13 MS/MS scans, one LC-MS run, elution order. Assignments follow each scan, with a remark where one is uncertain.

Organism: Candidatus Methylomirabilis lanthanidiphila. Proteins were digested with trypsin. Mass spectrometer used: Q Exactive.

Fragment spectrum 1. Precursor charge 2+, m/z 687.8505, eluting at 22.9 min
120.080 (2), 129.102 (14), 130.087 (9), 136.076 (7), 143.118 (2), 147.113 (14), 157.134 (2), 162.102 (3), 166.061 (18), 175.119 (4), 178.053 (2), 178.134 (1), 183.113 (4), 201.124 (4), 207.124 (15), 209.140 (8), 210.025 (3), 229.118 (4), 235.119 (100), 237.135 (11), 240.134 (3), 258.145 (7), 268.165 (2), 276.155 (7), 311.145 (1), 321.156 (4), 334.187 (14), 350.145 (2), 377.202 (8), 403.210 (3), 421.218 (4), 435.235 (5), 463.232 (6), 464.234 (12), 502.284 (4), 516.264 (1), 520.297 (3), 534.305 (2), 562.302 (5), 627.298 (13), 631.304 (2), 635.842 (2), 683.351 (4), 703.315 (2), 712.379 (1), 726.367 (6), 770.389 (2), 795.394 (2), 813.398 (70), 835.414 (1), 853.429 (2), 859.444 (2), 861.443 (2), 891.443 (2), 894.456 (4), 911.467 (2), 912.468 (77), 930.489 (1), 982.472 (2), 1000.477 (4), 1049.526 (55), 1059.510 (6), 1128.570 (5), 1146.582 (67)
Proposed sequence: not identified

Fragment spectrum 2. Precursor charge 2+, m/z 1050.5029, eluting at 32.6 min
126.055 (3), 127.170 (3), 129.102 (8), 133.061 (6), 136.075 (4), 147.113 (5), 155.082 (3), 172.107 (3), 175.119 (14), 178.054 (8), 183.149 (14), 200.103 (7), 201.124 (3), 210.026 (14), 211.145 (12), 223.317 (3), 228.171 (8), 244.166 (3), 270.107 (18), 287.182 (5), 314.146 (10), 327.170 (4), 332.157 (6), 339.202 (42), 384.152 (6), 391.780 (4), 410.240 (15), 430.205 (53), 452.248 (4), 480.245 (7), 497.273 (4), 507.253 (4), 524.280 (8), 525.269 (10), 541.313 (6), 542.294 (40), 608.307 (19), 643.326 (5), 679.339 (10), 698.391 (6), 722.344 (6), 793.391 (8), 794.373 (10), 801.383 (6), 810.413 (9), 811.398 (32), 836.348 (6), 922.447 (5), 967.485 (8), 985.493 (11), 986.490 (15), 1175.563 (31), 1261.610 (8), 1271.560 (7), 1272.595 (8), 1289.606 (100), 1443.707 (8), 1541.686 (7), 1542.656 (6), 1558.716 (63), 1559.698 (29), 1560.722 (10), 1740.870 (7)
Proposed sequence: RSADGGVSATTTANPGDPLQAN
Posterior probability: 90%
Chemical formula: C84H138N28O35 | From protein: IPTL-CTERM protein sorting domain-containing protein (MELA_00855, A0A564ZIL9) | Specificity: one end was not made by the enzyme
Explained peaks: y1 (133.06), y3 (332.16), y5 (542.29), y8 (811.40), b4 (430.21), b7 (643.33), b9 (801.38), b13 (1175.56), b14 (1289.61), b16 (1443.71), b16^2+ (722.34), b17 (1558.72), y3-H2O (314.15), y5-NH3 (525.27), y8-H2O (793.39), y8-NH3 (794.37), b14-NH3 (1272.60), b17-NH3 (1541.69), a3 (287.18), a14 (1261.61), internal PG (155.08), internal QA-CO (172.11), internal PL-CO (183.15), internal QA (200.10), internal PL (211.15), internal PGD (270.11), internal PLQ (339.20), internal NPGD (384.15), internal PLQA (410.24), internal PGDPL (480.25), internal PGDPLQ (608.31)

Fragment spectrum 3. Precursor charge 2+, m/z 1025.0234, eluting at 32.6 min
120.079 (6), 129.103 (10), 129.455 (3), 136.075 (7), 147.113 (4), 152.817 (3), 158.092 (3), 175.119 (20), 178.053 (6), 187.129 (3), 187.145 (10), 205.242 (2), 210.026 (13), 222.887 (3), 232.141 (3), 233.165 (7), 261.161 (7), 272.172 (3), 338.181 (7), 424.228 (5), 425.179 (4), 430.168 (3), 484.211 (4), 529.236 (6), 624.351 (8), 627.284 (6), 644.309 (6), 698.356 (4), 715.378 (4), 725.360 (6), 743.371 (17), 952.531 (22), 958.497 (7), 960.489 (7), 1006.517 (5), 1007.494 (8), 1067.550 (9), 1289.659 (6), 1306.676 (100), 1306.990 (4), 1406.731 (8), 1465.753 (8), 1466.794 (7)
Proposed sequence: TLSGGGGNVPAADNTLGTKYR
Posterior probability: 90%
Chemical formula: C86H141N27O31 | From protein: IPTL-CTERM protein sorting domain-containing protein (MELA_00855, A0A564ZIL9) | Specificity: one end was not made by the enzyme
Explained peaks: y1 (175.12), y2 (338.18), y5 (624.35), y8 (952.53), y9 (1067.55), y12 (1306.68), b8 (644.31), b9 (743.37), y1-NH3 (158.09), y12-NH3 (1289.66), b8-NH3 (627.28), b9-H2O (725.36), a2 (187.15), a9 (715.38), imm(Y) (136.08)

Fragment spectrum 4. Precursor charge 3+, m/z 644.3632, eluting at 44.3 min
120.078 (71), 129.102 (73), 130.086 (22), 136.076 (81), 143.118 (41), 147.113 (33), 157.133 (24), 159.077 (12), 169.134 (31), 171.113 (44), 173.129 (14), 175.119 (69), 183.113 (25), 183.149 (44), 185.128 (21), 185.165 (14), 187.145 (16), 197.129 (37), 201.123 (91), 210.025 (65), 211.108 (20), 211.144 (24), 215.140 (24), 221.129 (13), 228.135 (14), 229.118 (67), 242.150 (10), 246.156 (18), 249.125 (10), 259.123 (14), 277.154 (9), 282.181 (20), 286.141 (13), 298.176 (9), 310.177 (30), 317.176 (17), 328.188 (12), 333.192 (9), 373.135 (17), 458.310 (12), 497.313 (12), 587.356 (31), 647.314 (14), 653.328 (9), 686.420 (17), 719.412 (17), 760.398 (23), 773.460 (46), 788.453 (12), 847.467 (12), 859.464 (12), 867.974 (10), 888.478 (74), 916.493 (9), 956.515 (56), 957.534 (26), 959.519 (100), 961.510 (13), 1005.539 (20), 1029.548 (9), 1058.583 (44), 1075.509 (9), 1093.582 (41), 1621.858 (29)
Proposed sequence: TSLVSREVVADSVELVAR via the M+1 peak
Posterior probability: 90%
Competing matches: TLSVSREVVADSVELVAR via the M+1 peak (prob. 5%)
Chemical formula: C82H144N24O29 | From protein: Dihydroxy-acid dehydratase (ilvD, A0A564ZKU8)
Explained peaks for the leading candidate: y1 (175.12), y2 (246.16), y4 (458.31), y5 (587.36), y6 (686.42), y8 (888.48), y9 (959.52), y10 (1058.58), internal VAD (286.14), internal EVV-H2O (310.18), internal EVV (328.19)

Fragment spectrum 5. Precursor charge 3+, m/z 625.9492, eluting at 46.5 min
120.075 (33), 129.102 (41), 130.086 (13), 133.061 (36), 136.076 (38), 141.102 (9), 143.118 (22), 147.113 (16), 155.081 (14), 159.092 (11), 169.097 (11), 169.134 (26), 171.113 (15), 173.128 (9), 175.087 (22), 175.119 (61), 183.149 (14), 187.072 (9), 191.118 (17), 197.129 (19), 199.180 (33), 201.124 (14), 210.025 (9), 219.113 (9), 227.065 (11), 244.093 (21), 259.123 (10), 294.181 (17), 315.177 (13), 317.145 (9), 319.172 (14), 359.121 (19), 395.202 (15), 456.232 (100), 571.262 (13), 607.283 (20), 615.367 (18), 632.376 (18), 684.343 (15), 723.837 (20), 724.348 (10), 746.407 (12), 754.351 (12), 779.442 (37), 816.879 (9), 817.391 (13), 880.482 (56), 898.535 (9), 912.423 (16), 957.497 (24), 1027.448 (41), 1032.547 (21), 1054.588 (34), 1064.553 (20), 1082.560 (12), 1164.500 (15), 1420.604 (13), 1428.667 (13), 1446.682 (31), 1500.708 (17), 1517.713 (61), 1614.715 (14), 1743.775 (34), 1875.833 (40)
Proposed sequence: no peptide assigned

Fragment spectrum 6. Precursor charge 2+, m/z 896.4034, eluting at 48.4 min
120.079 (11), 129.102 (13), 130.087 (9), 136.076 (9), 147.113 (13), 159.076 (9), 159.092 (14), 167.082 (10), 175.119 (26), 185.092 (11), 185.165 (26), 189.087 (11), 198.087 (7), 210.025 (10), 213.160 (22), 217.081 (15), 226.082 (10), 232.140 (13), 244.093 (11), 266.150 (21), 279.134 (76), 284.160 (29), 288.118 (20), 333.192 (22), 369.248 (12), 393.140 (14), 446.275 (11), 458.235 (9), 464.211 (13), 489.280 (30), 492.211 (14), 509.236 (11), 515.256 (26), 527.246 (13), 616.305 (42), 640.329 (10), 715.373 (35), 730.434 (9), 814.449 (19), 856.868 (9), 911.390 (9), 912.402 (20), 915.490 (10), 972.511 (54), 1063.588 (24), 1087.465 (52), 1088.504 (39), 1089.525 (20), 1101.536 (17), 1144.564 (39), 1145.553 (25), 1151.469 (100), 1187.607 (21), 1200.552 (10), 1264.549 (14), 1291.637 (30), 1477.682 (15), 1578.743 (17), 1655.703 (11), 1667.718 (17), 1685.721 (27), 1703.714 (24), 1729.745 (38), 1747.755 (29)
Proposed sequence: NTDGSTDYGILQINSR + a potassium ion in place of a proton (+37.956 Da) (site open)
Posterior probability: 40%
Explained peaks: y1 (175.12), y4 (489.28), y6 (730.43), y9 (1063.59), b2-H2O (198.09), imm(Y) (136.08)

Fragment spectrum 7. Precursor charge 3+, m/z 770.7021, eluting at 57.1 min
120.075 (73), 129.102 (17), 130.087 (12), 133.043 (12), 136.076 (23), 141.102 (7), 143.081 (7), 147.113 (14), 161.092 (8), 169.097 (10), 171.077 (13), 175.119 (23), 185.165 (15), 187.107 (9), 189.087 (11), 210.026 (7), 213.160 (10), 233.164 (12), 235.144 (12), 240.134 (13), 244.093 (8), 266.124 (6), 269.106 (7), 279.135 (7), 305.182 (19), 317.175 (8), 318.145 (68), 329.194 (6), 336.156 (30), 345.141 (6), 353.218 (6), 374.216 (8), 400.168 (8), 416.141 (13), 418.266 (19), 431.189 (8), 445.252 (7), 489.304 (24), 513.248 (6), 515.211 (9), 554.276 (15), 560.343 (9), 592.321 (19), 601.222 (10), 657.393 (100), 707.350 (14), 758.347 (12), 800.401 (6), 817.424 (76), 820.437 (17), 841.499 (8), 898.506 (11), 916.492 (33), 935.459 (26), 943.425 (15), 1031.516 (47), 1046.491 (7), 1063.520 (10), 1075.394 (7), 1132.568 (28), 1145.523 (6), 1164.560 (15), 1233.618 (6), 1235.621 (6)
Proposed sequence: HQYSLEQGMATQDLDFAAQR via the M+1 peak
Posterior probability: 90%
Chemical formula: C98H149N29O34S | From protein: Phosphate-selective porin O and P (MELA_02437, A0A564ZLJ6)
Explained peaks: y1 (175.12), y3 (374.22), y4 (445.25), y5 (592.32), y6 (707.35), y7 (820.44), y8 (935.46), y9 (1063.52), y10 (1164.56), y11 (1235.62), b2 (266.12), b6 (758.35), b8 (943.43), b10 (1145.52), y9-NH3 (1046.49), imm(Y) (136.08)

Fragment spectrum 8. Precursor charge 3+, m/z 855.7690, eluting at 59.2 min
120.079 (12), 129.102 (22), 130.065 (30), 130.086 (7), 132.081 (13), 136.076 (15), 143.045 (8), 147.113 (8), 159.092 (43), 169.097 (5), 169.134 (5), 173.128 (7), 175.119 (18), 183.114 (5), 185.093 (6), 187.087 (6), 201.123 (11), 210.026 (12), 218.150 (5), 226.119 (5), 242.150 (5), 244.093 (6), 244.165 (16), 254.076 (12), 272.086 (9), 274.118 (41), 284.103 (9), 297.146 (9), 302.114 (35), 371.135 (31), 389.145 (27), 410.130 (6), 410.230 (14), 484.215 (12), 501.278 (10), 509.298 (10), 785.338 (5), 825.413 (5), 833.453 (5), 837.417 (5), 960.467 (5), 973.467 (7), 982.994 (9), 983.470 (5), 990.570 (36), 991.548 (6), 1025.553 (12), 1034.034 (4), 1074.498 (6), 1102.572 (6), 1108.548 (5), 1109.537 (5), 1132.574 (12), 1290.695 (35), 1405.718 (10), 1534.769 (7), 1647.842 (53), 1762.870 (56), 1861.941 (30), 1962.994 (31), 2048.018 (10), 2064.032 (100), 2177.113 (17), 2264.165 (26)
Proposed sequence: DWSLTTVDLEN(deam)KGDAYVRPTQR
Posterior probability: 85%
Chemical formula: C111H173N31O39
Explained peaks: y1 (175.12), y4 (501.28), y11 (1290.70), y12 (1405.72), y13 (1534.77), y14 (1647.84), y15 (1762.87), y16 (1861.94), y17 (1962.99), y18 (2064.03), y19 (2177.11), y20 (2264.17), y20^2+ (1132.57), b2 (302.11), b3 (389.15), b2-H2O (284.10), b3-H2O (371.14), b4-H2O (484.22), a2 (274.12), internal SL-CO (173.13), internal SL-H2O (183.11), internal SL (201.12), internal GDA (244.09), imm(Y) (136.08), imm(W) (159.09)

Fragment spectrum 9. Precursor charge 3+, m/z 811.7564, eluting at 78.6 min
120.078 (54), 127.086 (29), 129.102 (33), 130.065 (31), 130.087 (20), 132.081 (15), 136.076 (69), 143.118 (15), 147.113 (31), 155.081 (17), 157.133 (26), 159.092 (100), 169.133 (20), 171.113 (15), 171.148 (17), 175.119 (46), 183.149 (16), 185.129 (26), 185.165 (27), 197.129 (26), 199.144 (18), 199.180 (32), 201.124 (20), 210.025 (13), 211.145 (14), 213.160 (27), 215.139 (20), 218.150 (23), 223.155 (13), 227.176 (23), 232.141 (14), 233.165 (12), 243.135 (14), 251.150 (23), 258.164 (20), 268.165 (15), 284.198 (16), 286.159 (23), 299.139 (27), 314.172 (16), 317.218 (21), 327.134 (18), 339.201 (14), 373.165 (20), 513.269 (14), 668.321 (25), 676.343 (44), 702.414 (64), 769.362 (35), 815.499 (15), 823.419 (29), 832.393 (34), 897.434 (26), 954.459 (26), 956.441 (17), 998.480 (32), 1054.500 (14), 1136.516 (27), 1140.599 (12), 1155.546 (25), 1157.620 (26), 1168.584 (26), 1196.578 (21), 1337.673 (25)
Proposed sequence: AIELN(deam)PTSAAPVVGLTQTYAAMGR via the M+1 peak
Posterior probability: 80%
Competing matches: AIELNPTSAAPVVGLTQTYAAMGR via the M+2 peak (prob. 5%)
From protein: Membrane protein (MELA_02078, A0A564ZKI2)
Explained peaks for the leading candidate: y1 (175.12), y2 (232.14), y6 (668.32), y7 (769.36), y8 (897.43), y9 (998.48), y11 (1168.58), b2 (185.13), b3 (314.17), a2 (157.13), internal APV (268.17), internal AAPV (339.20), imm(Y) (136.08)

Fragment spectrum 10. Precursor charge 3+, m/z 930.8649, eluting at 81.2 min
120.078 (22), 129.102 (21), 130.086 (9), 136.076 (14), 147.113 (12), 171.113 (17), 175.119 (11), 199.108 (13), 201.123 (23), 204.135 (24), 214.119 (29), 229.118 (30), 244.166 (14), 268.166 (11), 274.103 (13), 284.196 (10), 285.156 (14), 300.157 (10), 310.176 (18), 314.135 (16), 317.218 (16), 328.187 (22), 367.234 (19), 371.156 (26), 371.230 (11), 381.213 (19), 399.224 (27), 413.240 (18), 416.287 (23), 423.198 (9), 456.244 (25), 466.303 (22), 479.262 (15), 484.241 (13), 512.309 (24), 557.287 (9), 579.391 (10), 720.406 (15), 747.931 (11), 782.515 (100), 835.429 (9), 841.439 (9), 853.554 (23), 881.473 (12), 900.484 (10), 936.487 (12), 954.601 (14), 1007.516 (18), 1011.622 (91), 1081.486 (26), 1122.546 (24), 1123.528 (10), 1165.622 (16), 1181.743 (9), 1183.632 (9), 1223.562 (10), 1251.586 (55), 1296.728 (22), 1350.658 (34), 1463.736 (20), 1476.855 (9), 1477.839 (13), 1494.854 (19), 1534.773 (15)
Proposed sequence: GGVAPTTSVALGTALPTDGIGTAPGLVVIGK
Posterior probability: 90%
Chemical formula: C124H212N32O40 | From protein: IPTL-CTERM protein sorting domain-containing protein (MELA_00855, A0A564ZIL9) | Specificity: one end was not made by the enzyme
Explained peaks: y1 (147.11), y2 (204.14), y3 (317.22), y4 (416.29), y8 (782.52), y9 (853.55), y10 (954.60), y11 (1011.62), y16 (1494.85), y16^2+ (747.93), b3 (214.12), b4 (285.16), b10 (841.44), b14 (1183.63), b15 (1296.73), y1-H2O (129.10), y1-NH3 (130.09), y16-H2O (1476.86), y16-NH3 (1477.84), b14-H2O (1165.62), internal VAP (268.17), internal TDG (274.10), internal VAL (284.20), internal PTT (300.16), internal PTD (314.14), internal PGLV (367.23), internal PTDG (371.16), internal SVAL (371.23), internal PGLVV (466.30), internal PTDGI (484.24), internal PGLVVI (579.39)

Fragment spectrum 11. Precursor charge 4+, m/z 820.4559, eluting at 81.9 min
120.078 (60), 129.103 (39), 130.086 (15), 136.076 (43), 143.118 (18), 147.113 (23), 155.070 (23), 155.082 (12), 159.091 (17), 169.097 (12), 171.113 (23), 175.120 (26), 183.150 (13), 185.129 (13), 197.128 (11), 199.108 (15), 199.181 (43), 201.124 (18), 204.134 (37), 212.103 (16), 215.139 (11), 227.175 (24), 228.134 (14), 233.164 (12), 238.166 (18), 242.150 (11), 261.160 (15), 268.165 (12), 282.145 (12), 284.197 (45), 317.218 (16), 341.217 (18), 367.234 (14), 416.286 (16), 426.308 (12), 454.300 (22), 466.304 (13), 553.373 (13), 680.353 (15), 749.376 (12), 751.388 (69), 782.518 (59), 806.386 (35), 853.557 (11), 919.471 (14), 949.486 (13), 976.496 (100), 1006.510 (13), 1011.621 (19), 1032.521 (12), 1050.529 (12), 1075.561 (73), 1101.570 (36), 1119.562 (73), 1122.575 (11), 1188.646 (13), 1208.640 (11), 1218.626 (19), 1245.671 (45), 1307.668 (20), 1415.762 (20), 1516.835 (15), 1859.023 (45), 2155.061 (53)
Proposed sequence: YRFGGVAPTTSVALGTALPTDGIGTAPGLVVIGK, carrying a sodium ion in place of a proton (+21.982 Da) at an undetermined site
Posterior probability: 40%
Explained peaks: y1 (147.11), y2 (204.13), y3 (317.22), y4 (416.29), y8 (782.52), y9 (853.56), y11 (1011.62), y16 (1516.84), y20 (1859.02), b6 (680.35), b7 (751.39), b9 (949.49), b10 (1050.53), b13 (1307.67), b22 (2155.06), y1-H2O (129.10), y1-NH3 (130.09), b10-H2O (1032.52), b11-H2O (1119.56), b12-H2O (1218.63), internal VA-CO (143.12), internal PG (155.08), internal AP (169.10), internal VA (171.11), internal AL (185.13), internal PT (199.11), internal GVA (228.13), internal ALG (242.15), internal VAP (268.17), internal VAL (284.20), internal VALG (341.22), internal PGLV (367.23), internal PGLVV (466.30), imm(F) (120.08), imm(Y) (136.08)

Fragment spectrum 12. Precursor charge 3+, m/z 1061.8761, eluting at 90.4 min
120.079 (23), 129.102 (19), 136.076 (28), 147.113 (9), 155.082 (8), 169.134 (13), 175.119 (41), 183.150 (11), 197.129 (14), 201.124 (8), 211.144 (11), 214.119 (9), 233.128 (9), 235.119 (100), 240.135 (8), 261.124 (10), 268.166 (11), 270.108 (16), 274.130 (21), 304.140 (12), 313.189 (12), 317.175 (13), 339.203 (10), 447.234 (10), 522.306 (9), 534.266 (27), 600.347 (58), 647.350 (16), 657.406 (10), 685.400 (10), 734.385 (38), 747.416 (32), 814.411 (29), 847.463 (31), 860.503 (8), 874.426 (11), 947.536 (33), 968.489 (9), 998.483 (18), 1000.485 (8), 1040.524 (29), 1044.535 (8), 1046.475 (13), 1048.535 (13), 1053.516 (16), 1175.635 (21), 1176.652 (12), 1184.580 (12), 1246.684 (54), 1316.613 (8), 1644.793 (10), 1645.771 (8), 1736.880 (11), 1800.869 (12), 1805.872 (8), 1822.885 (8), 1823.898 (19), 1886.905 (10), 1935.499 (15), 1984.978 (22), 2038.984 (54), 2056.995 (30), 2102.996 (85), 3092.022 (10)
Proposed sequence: ADGGVSATTTANPGDPLQANVAIDSLFPAASVR
Posterior probability: 90%
Chemical formula: C136H219N39O49 | From protein: IPTL-CTERM protein sorting domain-containing protein (MELA_00855, A0A564ZIL9) | Specificity: one end was not made by the enzyme
Explained peaks: y1 (175.12), y6 (600.35), y7 (747.42), y8 (860.50), y9 (947.54), y11 (1175.64), y12 (1246.68), b12 (1046.48), internal GGV (214.12), internal PAA (240.14), internal PGD (270.11), internal LQA (313.19), internal PLQ (339.20), imm(F) (120.08)

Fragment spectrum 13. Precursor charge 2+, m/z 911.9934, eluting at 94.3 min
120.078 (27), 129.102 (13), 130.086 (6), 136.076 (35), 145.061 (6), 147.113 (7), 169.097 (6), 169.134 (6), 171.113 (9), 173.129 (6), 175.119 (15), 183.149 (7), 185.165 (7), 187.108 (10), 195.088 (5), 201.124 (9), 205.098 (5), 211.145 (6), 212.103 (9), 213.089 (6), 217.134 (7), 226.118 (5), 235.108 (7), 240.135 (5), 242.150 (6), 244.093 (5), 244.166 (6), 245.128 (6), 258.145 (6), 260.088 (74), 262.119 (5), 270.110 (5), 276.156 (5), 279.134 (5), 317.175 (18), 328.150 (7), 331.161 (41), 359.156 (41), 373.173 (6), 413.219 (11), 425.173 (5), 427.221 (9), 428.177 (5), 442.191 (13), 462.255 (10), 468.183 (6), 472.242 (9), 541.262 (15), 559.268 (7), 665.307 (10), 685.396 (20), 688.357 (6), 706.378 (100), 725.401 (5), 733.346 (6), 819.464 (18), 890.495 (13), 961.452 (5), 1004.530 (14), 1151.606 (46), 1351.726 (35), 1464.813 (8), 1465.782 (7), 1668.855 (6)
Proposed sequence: SGDVISIFNALPFSVEK
Posterior probability: 90%
Chemical formula: C84H131N19O26 | From protein: Uncharacterized protein (MELA_02082, A0A564ZLG0) | Specificity: one end was not made by the enzyme
Explained peaks: y1 (147.11), y2 (276.16), y4 (462.26), y6 (706.38), y7 (819.46), y8 (890.50), y9 (1004.53), y10 (1151.61), y12 (1351.73), y13 (1464.81), b2 (145.06), b3 (260.09), b4 (359.16), b5 (472.24), b6 (559.27), y1-H2O (129.10), y1-NH3 (130.09), y2-H2O (258.15), y6-H2O (688.36), b6-H2O (541.26), a4 (331.16), internal SV-H2O (169.10), internal IS-CO (173.13), internal LP-CO (183.15), internal SV (187.11), internal IS (201.12), internal LP (211.15), internal PF-CO (217.13), internal FS (235.11), internal PF (245.13), internal FN (262.12), imm(F) (120.08)